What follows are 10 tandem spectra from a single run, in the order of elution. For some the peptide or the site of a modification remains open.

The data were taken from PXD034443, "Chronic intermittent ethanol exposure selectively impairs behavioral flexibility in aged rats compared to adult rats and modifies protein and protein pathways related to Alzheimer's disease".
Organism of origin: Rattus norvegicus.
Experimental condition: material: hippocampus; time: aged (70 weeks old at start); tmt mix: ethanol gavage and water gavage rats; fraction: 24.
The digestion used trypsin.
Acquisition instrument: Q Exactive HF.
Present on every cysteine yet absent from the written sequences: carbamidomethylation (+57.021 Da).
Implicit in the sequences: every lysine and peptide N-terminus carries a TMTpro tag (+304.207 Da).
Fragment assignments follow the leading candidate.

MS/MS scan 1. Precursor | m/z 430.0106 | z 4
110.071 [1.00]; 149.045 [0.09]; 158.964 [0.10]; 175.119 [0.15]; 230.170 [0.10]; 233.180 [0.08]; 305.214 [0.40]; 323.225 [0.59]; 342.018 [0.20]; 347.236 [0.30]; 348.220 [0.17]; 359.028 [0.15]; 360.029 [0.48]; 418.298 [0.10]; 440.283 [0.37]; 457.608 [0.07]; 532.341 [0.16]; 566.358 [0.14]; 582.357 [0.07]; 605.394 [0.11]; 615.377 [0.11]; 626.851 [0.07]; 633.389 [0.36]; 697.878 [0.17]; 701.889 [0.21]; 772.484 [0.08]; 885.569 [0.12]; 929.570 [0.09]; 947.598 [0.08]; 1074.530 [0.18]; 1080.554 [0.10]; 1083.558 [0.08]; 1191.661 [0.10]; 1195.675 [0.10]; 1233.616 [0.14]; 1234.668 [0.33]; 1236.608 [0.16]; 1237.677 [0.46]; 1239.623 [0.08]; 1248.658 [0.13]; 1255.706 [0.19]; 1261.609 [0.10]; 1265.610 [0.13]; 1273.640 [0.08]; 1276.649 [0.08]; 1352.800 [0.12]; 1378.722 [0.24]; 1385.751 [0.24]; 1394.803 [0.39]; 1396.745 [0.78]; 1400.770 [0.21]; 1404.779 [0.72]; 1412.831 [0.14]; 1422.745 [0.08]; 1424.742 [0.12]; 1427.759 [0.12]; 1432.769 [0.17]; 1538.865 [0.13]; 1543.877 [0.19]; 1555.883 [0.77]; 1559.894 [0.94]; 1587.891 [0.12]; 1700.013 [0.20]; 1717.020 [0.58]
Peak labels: none
Possible sequences: unidentified

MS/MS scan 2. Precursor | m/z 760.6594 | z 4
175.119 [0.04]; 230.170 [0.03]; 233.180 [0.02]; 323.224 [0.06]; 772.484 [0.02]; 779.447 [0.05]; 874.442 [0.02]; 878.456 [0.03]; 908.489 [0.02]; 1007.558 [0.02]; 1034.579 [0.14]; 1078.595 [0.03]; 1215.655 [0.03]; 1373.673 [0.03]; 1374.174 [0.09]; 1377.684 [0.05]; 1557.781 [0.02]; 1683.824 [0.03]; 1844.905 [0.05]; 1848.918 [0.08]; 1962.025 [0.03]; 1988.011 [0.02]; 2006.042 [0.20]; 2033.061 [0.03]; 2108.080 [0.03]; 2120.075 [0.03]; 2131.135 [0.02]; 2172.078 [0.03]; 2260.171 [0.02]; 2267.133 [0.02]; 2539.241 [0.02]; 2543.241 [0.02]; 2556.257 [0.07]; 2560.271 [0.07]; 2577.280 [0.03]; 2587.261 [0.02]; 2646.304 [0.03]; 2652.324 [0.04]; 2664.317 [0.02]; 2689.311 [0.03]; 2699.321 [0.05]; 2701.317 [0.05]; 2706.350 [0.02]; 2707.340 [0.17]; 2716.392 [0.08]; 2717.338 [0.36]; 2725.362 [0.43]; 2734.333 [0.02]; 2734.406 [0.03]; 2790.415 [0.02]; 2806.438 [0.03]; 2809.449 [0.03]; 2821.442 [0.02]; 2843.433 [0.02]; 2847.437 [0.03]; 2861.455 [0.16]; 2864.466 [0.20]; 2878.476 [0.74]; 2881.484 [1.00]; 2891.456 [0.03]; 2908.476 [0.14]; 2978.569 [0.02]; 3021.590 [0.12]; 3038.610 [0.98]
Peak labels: none
Possible sequences: unassigned

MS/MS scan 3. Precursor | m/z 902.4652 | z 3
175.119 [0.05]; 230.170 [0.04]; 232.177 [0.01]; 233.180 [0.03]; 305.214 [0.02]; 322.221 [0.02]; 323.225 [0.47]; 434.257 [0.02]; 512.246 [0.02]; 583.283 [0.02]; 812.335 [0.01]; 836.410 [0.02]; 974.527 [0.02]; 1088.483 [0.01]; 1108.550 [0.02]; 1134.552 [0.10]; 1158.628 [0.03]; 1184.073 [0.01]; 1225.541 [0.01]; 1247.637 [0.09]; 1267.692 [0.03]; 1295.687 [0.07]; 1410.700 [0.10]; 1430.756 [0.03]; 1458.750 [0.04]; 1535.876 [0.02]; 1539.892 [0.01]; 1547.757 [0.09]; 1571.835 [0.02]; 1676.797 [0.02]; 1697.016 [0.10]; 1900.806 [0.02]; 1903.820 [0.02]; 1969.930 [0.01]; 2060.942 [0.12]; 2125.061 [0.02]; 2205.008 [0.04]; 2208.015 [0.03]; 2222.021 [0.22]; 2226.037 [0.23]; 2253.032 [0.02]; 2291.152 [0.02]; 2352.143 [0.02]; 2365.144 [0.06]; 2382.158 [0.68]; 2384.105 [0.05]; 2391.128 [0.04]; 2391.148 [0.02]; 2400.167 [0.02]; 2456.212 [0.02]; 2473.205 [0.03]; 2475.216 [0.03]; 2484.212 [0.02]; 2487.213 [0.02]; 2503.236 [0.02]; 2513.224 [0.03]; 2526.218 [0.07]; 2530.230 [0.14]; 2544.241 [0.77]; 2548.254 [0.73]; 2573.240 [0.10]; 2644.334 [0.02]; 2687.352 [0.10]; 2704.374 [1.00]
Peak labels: none
Possible sequences: no confident match

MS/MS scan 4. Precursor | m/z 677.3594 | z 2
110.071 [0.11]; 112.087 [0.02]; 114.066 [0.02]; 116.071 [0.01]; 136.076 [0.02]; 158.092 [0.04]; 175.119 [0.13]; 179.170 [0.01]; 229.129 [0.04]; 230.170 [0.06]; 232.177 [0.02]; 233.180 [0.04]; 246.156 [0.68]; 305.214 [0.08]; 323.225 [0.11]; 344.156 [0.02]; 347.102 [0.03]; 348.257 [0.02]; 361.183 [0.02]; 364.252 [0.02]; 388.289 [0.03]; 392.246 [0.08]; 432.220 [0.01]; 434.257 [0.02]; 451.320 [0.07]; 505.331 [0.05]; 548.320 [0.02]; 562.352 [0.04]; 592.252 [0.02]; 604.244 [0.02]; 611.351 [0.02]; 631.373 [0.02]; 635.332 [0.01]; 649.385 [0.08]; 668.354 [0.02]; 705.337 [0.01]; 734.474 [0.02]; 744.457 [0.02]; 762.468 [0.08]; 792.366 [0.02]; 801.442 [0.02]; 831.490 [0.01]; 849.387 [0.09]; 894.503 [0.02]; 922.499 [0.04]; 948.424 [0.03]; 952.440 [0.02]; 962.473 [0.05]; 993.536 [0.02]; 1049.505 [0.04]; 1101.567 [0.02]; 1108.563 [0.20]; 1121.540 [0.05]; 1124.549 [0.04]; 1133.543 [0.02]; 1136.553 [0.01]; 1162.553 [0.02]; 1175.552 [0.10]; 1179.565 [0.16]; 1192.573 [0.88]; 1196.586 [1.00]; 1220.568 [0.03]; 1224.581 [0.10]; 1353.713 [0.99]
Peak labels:
175.119,y1 +R
246.156,y2 +A
792.366,y7
849.387,y8 +G
962.473,y9 +L
392.246,b1 +S
505.331,b2 +L
562.352,b3 +G
1108.563,b8
158.092,y1-NH3
229.129,y2-NH3
364.252,a1
668.354,prec-H2O(2+)
1353.713,prec
112.087,Imm-R-NH3
305.214,intact tag
Possible sequences: {"SLGGTVCEAR": "medium, 70%"}

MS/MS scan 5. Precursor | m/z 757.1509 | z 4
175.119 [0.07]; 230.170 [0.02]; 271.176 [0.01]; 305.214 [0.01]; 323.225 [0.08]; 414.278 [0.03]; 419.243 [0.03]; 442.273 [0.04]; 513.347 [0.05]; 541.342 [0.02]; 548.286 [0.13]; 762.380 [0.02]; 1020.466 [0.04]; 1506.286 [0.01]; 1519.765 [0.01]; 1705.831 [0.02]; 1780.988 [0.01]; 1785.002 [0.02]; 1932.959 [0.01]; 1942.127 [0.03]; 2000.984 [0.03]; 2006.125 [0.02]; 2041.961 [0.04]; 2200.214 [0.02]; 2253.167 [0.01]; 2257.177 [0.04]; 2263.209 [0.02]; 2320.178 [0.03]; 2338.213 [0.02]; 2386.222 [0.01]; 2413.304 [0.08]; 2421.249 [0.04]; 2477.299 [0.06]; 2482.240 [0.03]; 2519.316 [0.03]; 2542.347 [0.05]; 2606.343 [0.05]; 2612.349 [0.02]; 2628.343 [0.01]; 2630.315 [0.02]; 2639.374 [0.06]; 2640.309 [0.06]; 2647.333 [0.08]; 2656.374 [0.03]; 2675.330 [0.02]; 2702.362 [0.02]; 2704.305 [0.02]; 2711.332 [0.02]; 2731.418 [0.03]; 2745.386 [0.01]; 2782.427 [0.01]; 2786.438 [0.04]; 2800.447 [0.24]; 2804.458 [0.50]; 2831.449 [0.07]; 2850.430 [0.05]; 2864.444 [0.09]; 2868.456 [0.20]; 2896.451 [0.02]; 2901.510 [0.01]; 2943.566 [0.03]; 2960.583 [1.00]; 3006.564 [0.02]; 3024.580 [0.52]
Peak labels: none
Possible sequences: unassigned

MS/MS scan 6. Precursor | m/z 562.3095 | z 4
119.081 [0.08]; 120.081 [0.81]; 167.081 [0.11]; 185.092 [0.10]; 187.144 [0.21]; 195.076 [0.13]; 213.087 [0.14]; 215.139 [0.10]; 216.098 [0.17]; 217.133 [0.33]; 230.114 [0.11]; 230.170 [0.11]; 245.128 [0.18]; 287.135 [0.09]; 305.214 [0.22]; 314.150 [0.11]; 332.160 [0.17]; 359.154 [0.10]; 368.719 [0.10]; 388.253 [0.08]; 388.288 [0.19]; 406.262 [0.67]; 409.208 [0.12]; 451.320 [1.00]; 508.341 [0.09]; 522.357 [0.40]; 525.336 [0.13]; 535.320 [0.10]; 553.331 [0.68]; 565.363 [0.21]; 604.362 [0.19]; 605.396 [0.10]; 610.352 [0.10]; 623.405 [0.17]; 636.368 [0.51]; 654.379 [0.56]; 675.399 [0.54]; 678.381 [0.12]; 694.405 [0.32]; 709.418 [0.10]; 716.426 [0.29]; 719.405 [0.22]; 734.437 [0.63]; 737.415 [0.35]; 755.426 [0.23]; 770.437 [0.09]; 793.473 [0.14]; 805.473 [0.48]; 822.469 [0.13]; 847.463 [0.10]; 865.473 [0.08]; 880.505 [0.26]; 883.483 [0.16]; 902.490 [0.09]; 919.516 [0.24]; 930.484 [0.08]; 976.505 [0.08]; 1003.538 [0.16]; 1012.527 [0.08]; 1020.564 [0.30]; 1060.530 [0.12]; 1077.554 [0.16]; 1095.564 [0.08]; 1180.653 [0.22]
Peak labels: none
Possible sequences: not identified

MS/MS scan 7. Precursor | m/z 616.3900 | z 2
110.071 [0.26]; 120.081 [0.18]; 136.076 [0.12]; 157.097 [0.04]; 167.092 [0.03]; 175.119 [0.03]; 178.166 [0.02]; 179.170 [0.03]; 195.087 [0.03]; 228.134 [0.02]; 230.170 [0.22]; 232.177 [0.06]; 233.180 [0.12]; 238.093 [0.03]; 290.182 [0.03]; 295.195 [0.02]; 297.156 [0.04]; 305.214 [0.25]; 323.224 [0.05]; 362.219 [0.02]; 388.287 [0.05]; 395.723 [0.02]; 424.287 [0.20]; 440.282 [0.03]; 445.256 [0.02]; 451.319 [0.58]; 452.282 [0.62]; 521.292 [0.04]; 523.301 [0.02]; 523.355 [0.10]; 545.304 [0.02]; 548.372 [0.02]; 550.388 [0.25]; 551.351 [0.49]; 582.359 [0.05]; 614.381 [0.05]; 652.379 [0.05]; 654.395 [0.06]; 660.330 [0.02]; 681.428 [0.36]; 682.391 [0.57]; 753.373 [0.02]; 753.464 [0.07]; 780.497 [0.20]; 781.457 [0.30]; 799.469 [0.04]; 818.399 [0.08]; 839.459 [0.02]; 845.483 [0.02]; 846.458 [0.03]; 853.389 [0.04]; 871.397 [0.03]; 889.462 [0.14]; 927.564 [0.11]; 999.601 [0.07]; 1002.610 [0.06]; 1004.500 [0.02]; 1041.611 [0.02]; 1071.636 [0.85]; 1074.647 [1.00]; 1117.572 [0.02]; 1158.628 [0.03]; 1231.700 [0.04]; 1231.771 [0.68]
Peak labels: none
Possible sequences: no confident match

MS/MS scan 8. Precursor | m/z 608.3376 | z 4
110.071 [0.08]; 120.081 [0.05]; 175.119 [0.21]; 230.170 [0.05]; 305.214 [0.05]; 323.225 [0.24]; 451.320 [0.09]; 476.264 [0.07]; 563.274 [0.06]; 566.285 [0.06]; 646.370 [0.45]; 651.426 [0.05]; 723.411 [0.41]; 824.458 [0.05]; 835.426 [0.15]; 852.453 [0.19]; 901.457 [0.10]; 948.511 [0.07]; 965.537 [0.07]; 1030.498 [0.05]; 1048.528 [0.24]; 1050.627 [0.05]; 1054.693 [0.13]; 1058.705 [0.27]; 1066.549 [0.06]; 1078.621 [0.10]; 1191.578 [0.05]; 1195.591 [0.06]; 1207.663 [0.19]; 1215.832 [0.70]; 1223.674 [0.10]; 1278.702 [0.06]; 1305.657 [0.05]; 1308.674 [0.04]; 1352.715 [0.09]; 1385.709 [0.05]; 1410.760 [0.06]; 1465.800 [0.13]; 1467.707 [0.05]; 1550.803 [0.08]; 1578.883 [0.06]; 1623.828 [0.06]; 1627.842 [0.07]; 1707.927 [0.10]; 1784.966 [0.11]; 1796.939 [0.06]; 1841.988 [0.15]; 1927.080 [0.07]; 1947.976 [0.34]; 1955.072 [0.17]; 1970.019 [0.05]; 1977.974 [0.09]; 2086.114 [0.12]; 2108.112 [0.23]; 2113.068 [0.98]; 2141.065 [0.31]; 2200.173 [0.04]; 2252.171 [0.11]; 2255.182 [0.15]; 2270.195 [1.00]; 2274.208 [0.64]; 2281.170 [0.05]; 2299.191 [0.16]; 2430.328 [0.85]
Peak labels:
175.119,y1 +R
852.453,y6
965.537,y7 +I
1078.621,y8 +L
1841.988,y15
1970.019,y16 +Q
1352.715,b9
1465.800,b10 +L
1578.883,b11 +I
835.426,y6-NH3
948.511,y7-NH3
2430.328,prec
110.071,Imm-H
305.214,intact tag
Possible sequences: {"RQTHIEDPALIRWTYAR": "very low, 30%"}

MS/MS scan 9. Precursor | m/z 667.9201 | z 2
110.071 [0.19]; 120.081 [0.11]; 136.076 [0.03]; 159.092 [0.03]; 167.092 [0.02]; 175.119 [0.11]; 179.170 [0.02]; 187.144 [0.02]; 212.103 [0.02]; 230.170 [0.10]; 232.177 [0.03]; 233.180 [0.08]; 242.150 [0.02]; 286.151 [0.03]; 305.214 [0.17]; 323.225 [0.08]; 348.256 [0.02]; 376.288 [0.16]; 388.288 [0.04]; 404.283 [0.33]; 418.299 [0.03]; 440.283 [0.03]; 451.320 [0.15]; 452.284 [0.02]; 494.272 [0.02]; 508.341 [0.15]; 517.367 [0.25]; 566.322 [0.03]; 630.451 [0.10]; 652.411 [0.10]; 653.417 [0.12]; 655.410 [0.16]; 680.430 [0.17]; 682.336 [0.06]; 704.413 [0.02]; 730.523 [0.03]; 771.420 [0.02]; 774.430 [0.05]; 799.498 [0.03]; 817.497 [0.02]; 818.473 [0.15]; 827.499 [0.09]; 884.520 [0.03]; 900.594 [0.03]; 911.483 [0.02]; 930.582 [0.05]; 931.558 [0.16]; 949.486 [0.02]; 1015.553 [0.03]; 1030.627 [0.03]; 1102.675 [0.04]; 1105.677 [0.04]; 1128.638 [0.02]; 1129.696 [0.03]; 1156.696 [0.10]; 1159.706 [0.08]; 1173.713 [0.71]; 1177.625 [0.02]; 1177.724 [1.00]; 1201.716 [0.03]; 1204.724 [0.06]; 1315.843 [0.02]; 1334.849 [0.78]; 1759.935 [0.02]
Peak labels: none
Possible sequences: unknown

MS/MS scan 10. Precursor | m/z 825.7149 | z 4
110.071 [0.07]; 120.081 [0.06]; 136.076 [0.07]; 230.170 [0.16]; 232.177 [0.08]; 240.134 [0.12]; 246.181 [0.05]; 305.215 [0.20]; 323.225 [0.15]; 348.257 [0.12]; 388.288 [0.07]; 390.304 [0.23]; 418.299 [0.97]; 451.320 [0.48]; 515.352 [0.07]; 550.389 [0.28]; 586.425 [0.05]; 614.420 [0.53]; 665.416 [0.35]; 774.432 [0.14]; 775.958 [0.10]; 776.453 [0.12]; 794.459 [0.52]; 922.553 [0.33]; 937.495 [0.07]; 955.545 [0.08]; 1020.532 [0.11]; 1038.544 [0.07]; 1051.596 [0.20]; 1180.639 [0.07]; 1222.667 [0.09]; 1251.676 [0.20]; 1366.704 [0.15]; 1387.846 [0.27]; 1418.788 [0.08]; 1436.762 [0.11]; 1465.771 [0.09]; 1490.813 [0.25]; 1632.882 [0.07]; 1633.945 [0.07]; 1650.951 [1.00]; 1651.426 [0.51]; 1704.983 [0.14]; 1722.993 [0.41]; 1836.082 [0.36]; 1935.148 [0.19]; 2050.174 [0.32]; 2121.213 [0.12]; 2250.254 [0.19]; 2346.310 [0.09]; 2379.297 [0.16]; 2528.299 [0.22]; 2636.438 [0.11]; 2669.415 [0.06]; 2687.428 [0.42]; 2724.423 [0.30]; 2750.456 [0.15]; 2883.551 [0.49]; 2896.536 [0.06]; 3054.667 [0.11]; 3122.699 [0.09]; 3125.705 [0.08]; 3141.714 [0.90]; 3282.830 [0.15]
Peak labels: none
Possible sequences: none found